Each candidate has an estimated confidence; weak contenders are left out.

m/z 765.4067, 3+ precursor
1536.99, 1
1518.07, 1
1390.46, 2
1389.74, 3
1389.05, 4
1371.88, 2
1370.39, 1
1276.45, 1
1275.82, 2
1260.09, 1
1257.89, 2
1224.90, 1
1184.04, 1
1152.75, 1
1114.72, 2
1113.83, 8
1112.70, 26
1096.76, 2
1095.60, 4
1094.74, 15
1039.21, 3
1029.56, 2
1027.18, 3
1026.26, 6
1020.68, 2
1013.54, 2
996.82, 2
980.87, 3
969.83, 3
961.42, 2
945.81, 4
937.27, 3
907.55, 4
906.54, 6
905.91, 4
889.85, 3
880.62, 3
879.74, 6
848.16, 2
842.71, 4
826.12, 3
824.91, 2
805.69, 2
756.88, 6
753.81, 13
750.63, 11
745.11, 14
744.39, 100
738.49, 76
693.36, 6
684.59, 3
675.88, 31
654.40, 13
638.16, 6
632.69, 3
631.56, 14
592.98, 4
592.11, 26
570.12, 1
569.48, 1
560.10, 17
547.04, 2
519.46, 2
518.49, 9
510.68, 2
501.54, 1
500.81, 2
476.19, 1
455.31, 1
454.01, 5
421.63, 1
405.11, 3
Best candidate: [Acetyl]-LDLAGRDLTDYLM[Oxidation]KILTER (confidence 40%) or another sequence or form (confidence 60%)
Marked peaks: y9^2 = 592.11, b10 = 1112.70, b10-H2O = 1094.74, y5 = 631.56, y4 = 518.49, b10+i = 1113.83, y12^2 = 756.88, y7 = 906.54, y7^2 = 454.01, b10-H2O+i = 1095.60, b12 = 1389.05, b16^2 = 945.81, y7+i = 907.55, y5+i = 632.69, y4+i = 519.46, b11 = 1275.82

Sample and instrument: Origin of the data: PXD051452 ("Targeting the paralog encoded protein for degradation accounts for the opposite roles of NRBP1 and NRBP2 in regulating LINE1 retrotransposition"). Source organism: Homo sapiens. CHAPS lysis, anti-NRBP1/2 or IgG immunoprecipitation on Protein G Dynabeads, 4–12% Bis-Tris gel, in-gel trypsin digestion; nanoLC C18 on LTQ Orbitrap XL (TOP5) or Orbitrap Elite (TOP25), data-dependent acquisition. Conditions of this sample: strain: MCF-7; material: cells; extract: immunoprecipitate, in-gel trypsin digest. Digestion was done with trypsin. Fragments were measured at unit resolution, so match them within 0.5 m/z.